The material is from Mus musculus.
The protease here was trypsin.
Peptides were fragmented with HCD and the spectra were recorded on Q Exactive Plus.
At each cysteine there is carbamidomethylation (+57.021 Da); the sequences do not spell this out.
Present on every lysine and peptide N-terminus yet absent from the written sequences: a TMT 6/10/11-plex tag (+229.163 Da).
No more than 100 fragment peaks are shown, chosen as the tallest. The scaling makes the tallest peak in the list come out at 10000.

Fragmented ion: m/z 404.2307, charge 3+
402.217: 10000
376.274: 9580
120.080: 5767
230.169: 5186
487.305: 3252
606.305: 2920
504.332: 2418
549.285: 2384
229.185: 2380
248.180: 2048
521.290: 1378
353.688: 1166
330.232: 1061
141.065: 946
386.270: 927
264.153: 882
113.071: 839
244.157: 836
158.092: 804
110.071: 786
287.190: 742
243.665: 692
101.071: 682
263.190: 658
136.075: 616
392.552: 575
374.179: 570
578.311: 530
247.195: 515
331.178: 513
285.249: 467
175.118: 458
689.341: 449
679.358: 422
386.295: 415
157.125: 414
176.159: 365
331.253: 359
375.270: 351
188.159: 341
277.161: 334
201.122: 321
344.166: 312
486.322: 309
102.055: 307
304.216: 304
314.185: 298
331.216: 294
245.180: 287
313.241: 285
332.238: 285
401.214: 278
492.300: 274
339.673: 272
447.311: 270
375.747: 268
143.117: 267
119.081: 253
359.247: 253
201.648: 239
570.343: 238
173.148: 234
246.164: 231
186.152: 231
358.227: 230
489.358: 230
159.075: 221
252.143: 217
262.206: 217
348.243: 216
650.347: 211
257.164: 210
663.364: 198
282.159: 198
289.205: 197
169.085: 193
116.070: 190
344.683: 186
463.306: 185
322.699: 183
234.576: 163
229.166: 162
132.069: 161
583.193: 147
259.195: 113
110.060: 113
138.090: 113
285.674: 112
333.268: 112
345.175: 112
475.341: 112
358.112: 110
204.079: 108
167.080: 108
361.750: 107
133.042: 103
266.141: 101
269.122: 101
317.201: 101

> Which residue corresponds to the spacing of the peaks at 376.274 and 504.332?
The gap comes to 128.058. The residue that fits is glutamine (Q), residue mass 128.059.

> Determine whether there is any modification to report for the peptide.
The answer is no.

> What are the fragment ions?
101.07 imm. Q, 120.08 imm. F, 141.07 internal GT-H2O, 159.08 internal GT, 230.17 whole tag, 244.16 y2-NH3^2, 259.20 a1, 287.19 b1, 322.70 y4-H2O^2, 359.25 y1-NH3, 376.27 y1, 402.22 b2, 486.32 y2-H2O, 487.31 y2-NH3, 504.33 y2, 521.29 a3, 549.29 b3, 578.31 a4, 606.31 b4, 689.34 b5-H2O

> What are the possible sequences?
GDFGTQK, probability 95%

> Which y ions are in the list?
y1 and y2.

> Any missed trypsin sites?
No, none.

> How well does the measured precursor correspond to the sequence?
The m/z calculates to 404.2326, so the error is -4.7 ppm.

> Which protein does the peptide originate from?
Importin subunit alpha-3 (Kpna4, O35343), residues 380 to 386 (other genes whose proteins hold it: 1).